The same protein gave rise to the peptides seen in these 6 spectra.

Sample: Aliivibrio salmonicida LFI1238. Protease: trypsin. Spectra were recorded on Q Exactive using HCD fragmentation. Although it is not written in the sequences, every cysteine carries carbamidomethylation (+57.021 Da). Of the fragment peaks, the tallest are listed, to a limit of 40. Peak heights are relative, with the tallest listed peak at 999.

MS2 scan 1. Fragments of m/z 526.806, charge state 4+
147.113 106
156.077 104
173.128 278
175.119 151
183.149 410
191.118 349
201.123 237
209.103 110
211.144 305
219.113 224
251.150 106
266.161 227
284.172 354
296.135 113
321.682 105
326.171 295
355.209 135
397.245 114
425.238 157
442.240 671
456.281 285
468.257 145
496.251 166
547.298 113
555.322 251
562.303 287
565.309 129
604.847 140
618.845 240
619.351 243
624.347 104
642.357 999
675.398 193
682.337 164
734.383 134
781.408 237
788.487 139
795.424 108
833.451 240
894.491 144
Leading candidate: IPLDVQEVKVDLISLSAHK
Assignment confidence: almost certain
Assigned peaks: 642.357: y6, 442.240: y4, 183.149: a2, 284.172: y2, 211.144: b2, 326.171: PLD internal, 456.281: EVKV internal, 173.128: IS-CO internal, 555.322: y5, 619.351: b11++ isotope, 618.845: b11++, 201.123: IS internal, 266.161: y2-H2O, 682.337: PLDVQE internal, 425.238: PLDV internal, 894.491: b8, 355.209: y3, 296.135: SAH internal, 209.103: AH internal, 795.424: b7, 147.113: y1, 321.682: y6++, 624.347: y6-H2O

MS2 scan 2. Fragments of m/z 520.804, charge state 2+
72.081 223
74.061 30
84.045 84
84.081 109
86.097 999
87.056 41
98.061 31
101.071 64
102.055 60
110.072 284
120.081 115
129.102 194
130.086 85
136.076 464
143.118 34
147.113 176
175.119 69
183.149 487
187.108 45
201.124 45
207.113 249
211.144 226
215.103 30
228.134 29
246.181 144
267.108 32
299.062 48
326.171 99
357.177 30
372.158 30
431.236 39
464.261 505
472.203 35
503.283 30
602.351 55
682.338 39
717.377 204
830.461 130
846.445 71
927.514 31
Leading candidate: IPLDVQEVK
Assignment confidence: almost certain
Assigned peaks: 86.097: imm. L/I, 464.261: y8++, 183.149: a2, 211.144: b2, 72.081: imm. V, 717.377: y6, 129.102: y1-H2O, 147.113: y1, 246.181: y2, 830.461: y7, 84.081: imm. K-NH3, 326.171: PLD internal, 130.086: y1-NH3, 84.045: imm. E-H2O, 101.071: imm. Q, 102.055: imm. E, 602.351: y5, 187.108: DV-CO internal, 682.338: PLDVQE internal, 472.203: DVQE internal, 927.514: y8, 357.177: VQE internal, 215.103: DV internal, 503.283: y4, 228.134: VQ internal

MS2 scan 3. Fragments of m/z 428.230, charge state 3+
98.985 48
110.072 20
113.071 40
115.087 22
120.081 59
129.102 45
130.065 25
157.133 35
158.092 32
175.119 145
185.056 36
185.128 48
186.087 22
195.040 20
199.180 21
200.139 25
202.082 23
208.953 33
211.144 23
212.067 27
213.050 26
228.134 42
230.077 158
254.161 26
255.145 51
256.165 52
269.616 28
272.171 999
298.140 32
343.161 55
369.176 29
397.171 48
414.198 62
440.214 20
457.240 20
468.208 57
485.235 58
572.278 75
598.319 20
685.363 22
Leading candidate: DNIAALLNADPR
Assignment confidence: almost certain
Assigned peaks: 272.171: y2, 230.077: b2, 175.119: y1, 572.278: y5, 414.198: b4, 485.235: b5, 468.208: b5-NH3, 343.161: b3, 256.165: IAA internal, 255.145: y2-NH3, 185.128: IA internal, 397.171: b4-NH3, 228.134: NI internal, 157.133: IA-CO internal, 158.092: y1-NH3, 212.067: b2-H2O, 254.161: y2-H2O, 213.050: b2-NH3, 200.139: NI-CO internal, 202.082: a2, 685.363: y6, 186.087: NA internal, 598.319: b6, 457.240: a5

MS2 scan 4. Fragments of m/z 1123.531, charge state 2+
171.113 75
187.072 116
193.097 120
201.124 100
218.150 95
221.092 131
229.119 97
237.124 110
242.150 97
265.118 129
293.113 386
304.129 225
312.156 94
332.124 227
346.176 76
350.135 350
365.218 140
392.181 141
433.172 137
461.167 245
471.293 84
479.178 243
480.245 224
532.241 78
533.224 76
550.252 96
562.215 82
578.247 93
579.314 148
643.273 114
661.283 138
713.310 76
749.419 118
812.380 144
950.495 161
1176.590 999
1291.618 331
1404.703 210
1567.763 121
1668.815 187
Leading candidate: EGYEVTYLDPESNGLVDFAK
Assignment confidence: almost certain
Assigned peaks: 1176.590: y11, 293.113: YE internal, 350.135: b3, 1291.618: y12, 461.167: b4-H2O, 479.178: b4, 332.124: b3-H2O, 480.245: y4, 1404.703: y13, 1668.815: y15, 950.495: y9, 579.314: y5, 392.181: YEV internal, 365.218: y3, 661.283: b6-H2O, 221.092: GY internal, 265.118: TY internal, 1567.763: y14, 193.097: GY-CO internal, 749.419: y7, 187.072: b2, 237.124: TY-CO internal, 201.124: y2-NH3, 229.119: EV internal, 550.252: a5, 218.150: y2, 578.247: b5, 171.113: GL internal

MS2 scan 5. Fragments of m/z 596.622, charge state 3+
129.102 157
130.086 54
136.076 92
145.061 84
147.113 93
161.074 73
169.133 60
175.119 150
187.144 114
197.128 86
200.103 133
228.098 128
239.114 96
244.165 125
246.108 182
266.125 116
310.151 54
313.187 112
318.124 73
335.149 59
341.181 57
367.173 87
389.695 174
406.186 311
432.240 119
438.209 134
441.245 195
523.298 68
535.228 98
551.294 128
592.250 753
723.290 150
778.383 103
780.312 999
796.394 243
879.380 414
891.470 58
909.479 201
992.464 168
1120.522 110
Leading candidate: SGTLATHQIVGMGEACR
Assignment confidence: almost certain
Assigned peaks: 780.312: y7, 592.250: y5, 879.380: y8, 406.186: y3, 796.394: b8, 909.479: b9, 246.108: b3, 389.695: b8-H2O++, 992.464: y9, 175.119: y1, 723.290: y6, 438.209: ATHQ internal, 228.098: b3-H2O, 266.125: HQ internal, 1120.522: y10, 778.383: b8-H2O, 535.228: y4, 239.114: TH internal, 367.173: THQ internal, 145.061: b2, 318.124: y2-NH3, 335.149: y2, 891.470: b9-H2O, 341.181: b4-H2O, 310.151: ATH internal

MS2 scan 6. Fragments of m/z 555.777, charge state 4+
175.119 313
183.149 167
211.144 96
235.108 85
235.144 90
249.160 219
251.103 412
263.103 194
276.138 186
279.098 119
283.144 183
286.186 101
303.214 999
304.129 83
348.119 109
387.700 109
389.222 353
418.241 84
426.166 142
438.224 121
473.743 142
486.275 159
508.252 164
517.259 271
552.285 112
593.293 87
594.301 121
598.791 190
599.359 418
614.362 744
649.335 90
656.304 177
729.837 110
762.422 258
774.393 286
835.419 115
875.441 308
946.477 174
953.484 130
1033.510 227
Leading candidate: M[+15.9949]KLPIYFDYSATCPVDKR
Assignment confidence: almost certain
Assigned peaks: 303.214: y2, 614.362: y5, 599.359: b5, 251.103: YS internal, 389.222: b3, 175.119: y1, 875.441: y7, 774.393: y6, 517.259: y9++, 762.422: b6, 1033.510: y9, 263.103: FD internal, 598.791: y10++, 276.138: b2, 656.304: y11++, 946.477: y8, 183.149: LP-CO internal, 508.252: y9-H2O++, 486.275: b4, 473.743: y8++, 426.166: YFD internal, 438.224: y7++, 279.098: DY internal, 729.837: y12++, 387.700: y6++, 286.186: y2-NH3, 211.144: LP internal, 235.108: FD-CO internal, 418.241: y3

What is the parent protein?
Cysteine desulfurase IscS (iscS, B6EGX5).

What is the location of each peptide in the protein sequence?
MKLPIYFDYSATCPVDKR (3-20), DNIAALLNADPR (58-69), EGYEVTYLDPESNGLVDFAK (119-138), IPLDVQEVK (190-198), IPLDVQEVKVDLISLSAHK (190-208), SGTLATHQIVGMGEACR (243-259).

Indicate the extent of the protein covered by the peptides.
The peptides include 86 of the 406 residues of the protein (21%).